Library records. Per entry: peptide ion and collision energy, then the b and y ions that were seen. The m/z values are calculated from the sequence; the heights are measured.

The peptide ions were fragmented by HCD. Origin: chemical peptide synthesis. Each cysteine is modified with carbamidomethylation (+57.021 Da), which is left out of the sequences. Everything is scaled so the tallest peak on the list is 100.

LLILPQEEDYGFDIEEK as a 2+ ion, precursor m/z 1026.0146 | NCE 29
m/z: 147.113, rel_int: 3, label: y1
m/z: 227.175, rel_int: 100, label: b2
m/z: 276.155, rel_int: 6, label: y2
m/z: 340.259, rel_int: 86, label: b3
m/z: 405.198, rel_int: 7, label: y3
m/z: 453.344, rel_int: 8, label: b4
m/z: 518.282, rel_int: 8, label: y4
m/z: 633.309, rel_int: 8, label: y5
m/z: 751.320, rel_int: 1, label: y12^2
m/z: 780.377, rel_int: 4, label: y6
m/z: 799.846, rel_int: 77, label: y13^2
m/z: 837.399, rel_int: 15, label: y7
m/z: 856.388, rel_int: 24, label: y14^2
m/z: 1000.462, rel_int: 17, label: y8
m/z: 1115.489, rel_int: 10, label: y9
m/z: 1244.532, rel_int: 11, label: y10
m/z: 1373.574, rel_int: 17, label: y11
m/z: 1501.633, rel_int: 6, label: y12
m/z: 1598.686, rel_int: 96, label: y13
m/z: 1711.770, rel_int: 10, label: y14
m/z: 1824.854, rel_int: 3, label: y15

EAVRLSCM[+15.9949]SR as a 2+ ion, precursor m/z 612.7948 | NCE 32
m/z: 175.119, rel_int: 69, label: y1
m/z: 201.087, rel_int: 45, label: b2
m/z: 262.151, rel_int: 16, label: y2
m/z: 300.155, rel_int: 10, label: b3
m/z: 456.257, rel_int: 35, label: b4
m/z: 512.755, rel_int: 7, label: y8^2
m/z: 548.273, rel_int: 100, label: y9^2
m/z: 569.217, rel_int: 11, label: y4
m/z: 569.341, rel_int: 9, label: b5
m/z: 656.249, rel_int: 43, label: y5
m/z: 656.373, rel_int: 14, label: b6
m/z: 769.333, rel_int: 43, label: y6
m/z: 816.403, rel_int: 22, label: b7
m/z: 963.439, rel_int: 10, label: b8
m/z: 1050.471, rel_int: 23, label: b9

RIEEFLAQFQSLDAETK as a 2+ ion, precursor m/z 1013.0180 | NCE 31
m/z: 147.113, rel_int: 25, label: y1
m/z: 248.160, rel_int: 100, label: y2
m/z: 377.203, rel_int: 14, label: y3
m/z: 399.235, rel_int: 12, label: b3
m/z: 448.240, rel_int: 75, label: y4
m/z: 494.267, rel_int: 4, label: b8^2
m/z: 528.278, rel_int: 19, label: b4
m/z: 563.267, rel_int: 31, label: y5
m/z: 567.801, rel_int: 3, label: b9^2
m/z: 675.346, rel_int: 33, label: b5
m/z: 676.351, rel_int: 15, label: y6
m/z: 763.383, rel_int: 38, label: y7
m/z: 788.430, rel_int: 49, label: b6
m/z: 789.402, rel_int: 10, label: b13^2
m/z: 859.467, rel_int: 42, label: b7
m/z: 891.442, rel_int: 16, label: y8
m/z: 987.526, rel_int: 88, label: b8
m/z: 1038.510, rel_int: 29, label: y9
m/z: 1134.594, rel_int: 37, label: b9
m/z: 1166.569, rel_int: 11, label: y10
m/z: 1237.606, rel_int: 20, label: y11
m/z: 1262.653, rel_int: 50, label: b10
m/z: 1349.685, rel_int: 17, label: b11
m/z: 1350.690, rel_int: 5, label: y12
m/z: 1462.769, rel_int: 22, label: b12
m/z: 1497.758, rel_int: 5, label: y13
m/z: 1577.796, rel_int: 69, label: b13
m/z: 1648.833, rel_int: 18, label: b14
m/z: 1777.875, rel_int: 40, label: b15